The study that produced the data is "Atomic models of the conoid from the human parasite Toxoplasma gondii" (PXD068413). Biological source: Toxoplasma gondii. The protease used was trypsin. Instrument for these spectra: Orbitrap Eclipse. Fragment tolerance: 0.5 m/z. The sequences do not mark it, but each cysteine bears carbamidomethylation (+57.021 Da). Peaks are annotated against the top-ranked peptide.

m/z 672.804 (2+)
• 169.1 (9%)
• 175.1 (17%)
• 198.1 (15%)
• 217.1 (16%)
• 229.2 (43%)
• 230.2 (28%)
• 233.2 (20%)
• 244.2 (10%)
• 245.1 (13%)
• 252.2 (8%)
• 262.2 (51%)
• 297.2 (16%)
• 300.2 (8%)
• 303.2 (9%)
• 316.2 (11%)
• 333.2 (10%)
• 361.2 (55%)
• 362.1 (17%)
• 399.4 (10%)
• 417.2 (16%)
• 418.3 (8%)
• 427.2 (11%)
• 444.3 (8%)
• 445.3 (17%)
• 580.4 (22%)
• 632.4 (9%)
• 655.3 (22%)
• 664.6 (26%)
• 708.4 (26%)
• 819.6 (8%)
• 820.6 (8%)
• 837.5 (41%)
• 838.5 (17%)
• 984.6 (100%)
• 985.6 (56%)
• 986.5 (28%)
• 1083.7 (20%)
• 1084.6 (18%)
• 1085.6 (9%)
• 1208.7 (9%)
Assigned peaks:
y1	175.1
y2	303.2
y3	417.2
y4	580.4
y5	708.4
y6	837.5
y7	984.6
y8	1083.7
b2	262.2
b3	361.2
b2-H2O	244.2
b2-NH3	245.1
a3	333.2
b3 isotope	362.1
y6 isotope	838.5
y7 isotope	985.6
Call: M(ox)NVFEQYNQR
Probability correct: 0.99
PTMs: oxidation on M1 | Molecular formula: C57H85N17O19S | Bond coverage: 8 of 9 | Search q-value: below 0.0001 | From protein: Bax inhibitor-1, putative (TGME49_255900, A0A125YLC3) | Location: 1-10